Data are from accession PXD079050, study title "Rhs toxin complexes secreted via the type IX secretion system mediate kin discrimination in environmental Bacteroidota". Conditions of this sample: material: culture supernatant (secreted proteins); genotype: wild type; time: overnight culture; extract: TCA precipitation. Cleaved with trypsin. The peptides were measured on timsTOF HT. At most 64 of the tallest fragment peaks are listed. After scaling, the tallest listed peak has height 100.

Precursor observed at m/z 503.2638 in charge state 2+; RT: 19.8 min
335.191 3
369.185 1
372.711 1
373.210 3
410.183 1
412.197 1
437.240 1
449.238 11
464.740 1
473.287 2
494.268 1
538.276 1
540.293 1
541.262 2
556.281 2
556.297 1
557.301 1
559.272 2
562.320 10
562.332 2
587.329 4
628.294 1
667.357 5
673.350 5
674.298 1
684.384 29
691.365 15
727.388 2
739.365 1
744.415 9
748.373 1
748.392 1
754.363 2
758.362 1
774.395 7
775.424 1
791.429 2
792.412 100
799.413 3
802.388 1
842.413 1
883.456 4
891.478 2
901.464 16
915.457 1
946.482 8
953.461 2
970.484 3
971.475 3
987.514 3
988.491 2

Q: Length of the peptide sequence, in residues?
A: 9 amino acid residues.

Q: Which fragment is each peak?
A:
- y3 +TSK, 335.19
- y4 +N, 449.24
- y5 +I, 562.32
- y6 +Q(+0.98), 691.37
- y7 +T, 792.41
- y8 +V, 891.48
- b5, 557.30
- y6-18, 673.35
- y7-18, 774.40
- y8-18^2, 437.24
- b7-18, 754.36
- parent-18^2, 494.27

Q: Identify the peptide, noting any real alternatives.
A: NVTQ(+0.98)INTSK (near certain)

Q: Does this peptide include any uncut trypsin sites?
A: None were missed.

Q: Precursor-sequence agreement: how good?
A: Theory gives m/z 503.2642; the error is then -0.8 ppm.

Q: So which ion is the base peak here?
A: Ion y7 is the peak at m/z 792.412: the last 7 residues (TQINTSK), charge 1+.

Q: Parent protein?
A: T9SS C-terminal target domain-containing protein (D1632_10965, A0A3M7LF37), residues 360 to 368.